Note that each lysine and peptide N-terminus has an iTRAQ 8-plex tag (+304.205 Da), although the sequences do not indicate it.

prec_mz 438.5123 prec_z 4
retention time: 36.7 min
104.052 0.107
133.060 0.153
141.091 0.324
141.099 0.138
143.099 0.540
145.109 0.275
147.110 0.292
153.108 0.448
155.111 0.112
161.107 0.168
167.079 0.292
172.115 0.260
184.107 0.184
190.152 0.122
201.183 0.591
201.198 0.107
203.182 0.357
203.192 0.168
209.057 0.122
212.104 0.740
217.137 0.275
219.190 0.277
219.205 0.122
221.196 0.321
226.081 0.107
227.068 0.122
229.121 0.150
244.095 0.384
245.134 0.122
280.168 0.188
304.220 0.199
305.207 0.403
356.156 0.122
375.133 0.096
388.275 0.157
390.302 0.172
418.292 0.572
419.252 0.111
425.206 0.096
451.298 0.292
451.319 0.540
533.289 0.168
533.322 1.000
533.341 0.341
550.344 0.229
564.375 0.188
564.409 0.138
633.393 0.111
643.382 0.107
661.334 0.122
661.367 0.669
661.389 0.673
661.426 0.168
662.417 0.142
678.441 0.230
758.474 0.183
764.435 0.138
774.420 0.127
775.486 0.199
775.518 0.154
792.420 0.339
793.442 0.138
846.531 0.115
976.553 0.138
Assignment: IDQMLAPNLK
P(correct): 0.99
Bond coverage: 9 of 9
From protein: Large ribosomal subunit protein uL11 (rpl11, A0A097QTQ6)
Location: 111-120
Precursor neutral mass: 1750.020 Da
Stretches of unproven order: none
Marked peaks: 451.319 = y1, 564.409 = y2, 678.441 = y3, 775.486 = y4, 846.531 = y5, 418.292 = b1, 533.322 = b2, 661.389 = b3, 792.420 = b4, 976.553 = b6, 661.426 = y3-NH3, 758.474 = y4-NH3, 643.382 = b3-H2O, 774.420 = b4-H2O, 390.302 = a1, 633.393 = a3, 764.435 = a4, 375.133 = int(DQM), 104.052 = imm M, 305.207 = whole tag

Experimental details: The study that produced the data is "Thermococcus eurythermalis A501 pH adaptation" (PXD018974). Species sampled: Thermococcus eurythermalis. Proteins were digested with trypsin. The instrument in this experiment was TripleTOF 5600.